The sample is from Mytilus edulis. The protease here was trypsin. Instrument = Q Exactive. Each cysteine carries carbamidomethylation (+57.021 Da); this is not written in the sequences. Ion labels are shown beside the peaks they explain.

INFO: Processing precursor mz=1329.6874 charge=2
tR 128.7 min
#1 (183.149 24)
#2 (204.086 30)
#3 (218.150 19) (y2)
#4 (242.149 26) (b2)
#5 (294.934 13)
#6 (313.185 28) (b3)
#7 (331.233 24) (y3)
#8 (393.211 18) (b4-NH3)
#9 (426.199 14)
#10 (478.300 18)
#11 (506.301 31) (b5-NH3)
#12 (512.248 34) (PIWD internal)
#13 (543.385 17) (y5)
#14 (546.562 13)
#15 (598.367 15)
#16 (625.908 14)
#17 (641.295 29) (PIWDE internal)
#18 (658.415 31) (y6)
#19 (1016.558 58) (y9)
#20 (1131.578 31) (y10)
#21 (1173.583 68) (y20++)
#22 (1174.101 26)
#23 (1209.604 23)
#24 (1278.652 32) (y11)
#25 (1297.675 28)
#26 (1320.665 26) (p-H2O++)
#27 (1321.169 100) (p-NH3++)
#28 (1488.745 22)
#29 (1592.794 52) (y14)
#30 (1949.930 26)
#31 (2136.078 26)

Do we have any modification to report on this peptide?
Yes. To be listed: deamidation on N14.

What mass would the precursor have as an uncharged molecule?
Computed: 2657.360 Da. Method: (m/z − 1.00728) × 2.

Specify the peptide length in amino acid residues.
23 residues long.

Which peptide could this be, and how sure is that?
1) QLAPIWDELGEKFN[Deamidated]DKDDIVIAK	0.98

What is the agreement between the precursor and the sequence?
Compared with the calculated m/z (1329.6867), the error amounts to +0.5 ppm.

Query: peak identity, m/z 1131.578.
m/z 1131.578 is due to y10, that is, the last 10 residues (NDKDDIVIAK), charge 1+.